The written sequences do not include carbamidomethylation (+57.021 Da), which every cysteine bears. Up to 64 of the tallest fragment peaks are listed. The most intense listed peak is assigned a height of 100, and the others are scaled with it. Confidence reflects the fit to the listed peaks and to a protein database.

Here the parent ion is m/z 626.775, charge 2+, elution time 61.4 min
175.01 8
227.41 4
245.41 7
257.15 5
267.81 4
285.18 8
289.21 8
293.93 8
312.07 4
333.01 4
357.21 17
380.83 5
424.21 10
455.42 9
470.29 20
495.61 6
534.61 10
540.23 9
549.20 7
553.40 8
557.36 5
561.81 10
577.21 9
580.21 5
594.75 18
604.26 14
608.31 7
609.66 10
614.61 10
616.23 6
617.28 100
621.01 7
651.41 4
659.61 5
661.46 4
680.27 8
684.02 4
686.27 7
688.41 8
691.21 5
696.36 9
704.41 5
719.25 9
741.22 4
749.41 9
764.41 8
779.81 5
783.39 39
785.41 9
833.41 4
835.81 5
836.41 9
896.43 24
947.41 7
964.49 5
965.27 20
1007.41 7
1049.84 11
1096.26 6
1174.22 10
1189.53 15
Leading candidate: VGAELSM[+15.9949]MENR [high]
Calculated monoisotopic mass: 1251.5588 Da
Matched intensity: 28%
Observed mass: 1251.535 Da
Residues whose order the peaks leave open: G2-E4, M8-E9
Annotation: y1 (175.01); y2 (289.21); y4 (549.20); y5 (696.36); y6 (783.39); y7 (896.43); y10++ (577.21); b4 (357.21); b5 (470.29); b6 (557.36); b7 (704.41); b9 (964.49); y8-H2O (1007.41); b7-H2O (686.27); b9-NH3 (947.41)

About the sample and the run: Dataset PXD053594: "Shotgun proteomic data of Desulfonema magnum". This sample is of Desulfonema magnum str. Montpellier origin. Conditions of this sample: material: cells; medium: butyrate; extract: whole-cell lysate, in-solution tryptic digest (shotgun). The protease used was trypsin. MS used: Bruker Daltonics amaZon series. Low-resolution MS/MS; allow 0.5 m/z on fragment masses.